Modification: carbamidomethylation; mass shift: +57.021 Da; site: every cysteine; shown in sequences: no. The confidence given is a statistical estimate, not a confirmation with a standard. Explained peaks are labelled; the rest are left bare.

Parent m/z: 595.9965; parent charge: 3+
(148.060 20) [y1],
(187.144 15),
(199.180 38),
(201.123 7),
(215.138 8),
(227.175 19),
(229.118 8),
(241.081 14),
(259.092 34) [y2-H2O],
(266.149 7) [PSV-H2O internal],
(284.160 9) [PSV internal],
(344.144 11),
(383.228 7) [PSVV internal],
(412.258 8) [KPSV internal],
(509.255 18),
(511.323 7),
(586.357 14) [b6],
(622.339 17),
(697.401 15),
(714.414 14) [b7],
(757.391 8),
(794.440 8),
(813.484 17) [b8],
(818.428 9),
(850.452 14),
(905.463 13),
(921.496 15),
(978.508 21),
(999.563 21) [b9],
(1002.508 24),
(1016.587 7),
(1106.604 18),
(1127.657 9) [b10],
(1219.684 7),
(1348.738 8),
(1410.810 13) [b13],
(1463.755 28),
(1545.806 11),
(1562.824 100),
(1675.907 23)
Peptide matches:
#1 KSGVTIQVWKPSVVEE (high)
Monoisotopic mass: 1784.9672 Da
Intensity explained: 26%
Cleavages seen: 7 of 15
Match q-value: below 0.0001
Taxon: Homo sapiens
Order not shown by the fragments: K1-I6, P11-V13, V14-E15

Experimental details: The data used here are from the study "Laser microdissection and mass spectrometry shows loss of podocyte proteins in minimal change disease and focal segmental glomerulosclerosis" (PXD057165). Organism of origin: Homo sapiens. Sample conditions: material: kidney glomeruli (laser-microdissected, FFPE biopsy); clinical group: membranous nephropathy. The digest was prepared with trypsin. Instrument used: Q Exactive.